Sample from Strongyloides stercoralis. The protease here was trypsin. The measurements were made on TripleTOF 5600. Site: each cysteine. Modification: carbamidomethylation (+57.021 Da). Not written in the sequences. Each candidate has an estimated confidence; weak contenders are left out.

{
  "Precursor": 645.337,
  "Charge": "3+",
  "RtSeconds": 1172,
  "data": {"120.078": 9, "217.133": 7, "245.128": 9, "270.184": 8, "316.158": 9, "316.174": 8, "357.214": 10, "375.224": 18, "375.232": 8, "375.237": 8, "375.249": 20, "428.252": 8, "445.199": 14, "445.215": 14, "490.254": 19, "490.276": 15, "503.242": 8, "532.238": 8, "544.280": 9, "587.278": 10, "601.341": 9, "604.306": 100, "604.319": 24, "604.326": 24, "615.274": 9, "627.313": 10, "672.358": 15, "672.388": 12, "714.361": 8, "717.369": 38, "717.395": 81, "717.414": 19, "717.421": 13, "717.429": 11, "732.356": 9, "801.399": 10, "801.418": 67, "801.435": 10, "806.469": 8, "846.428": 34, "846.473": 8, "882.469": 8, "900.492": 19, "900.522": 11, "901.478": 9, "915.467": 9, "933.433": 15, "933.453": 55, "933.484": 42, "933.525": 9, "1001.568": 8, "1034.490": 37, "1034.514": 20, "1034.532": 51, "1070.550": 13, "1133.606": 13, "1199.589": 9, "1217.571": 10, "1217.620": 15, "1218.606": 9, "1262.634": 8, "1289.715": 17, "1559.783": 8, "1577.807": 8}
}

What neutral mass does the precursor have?
1932.989 Da, which is the difference m/z − 1.00728 multiplied by 3.

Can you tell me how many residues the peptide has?
18 amino acid residues.

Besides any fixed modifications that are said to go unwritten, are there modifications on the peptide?
Negative.

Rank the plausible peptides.
LGVSPFAEVTSEINDSLR
Certainty: 0.99
Runners-up: n/a

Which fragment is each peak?
  217.133 int(PF-CO)
  245.128 int(PF)
  270.184 b3
  357.214 b4
  375.237 y3
  490.254 y4
  544.280 int(PFAEV)
  587.278 y5-NH3
  601.341 b6
  604.306 y5
  672.358 b7
  717.395 y6
  732.356 y13-NH3²⁺
  801.418 b8
  846.428 y7
  882.469 b9-H2O
  900.492 b9
  915.467 y8-H2O
  933.453 y8
  1034.514 y9
  1070.550 b11-H2O
  1133.606 y10
  1199.589 b12-H2O
  1217.620 b12
  1262.634 y11
  1559.783 b15
  1577.807 y14

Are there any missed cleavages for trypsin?
No, none.

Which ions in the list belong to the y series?
y3, y4, y5, y6, y7, y8, y9, y10, y11 and y14.

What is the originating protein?
Tumor protein D52 (A0A0K0DUH1), residues 57 to 74.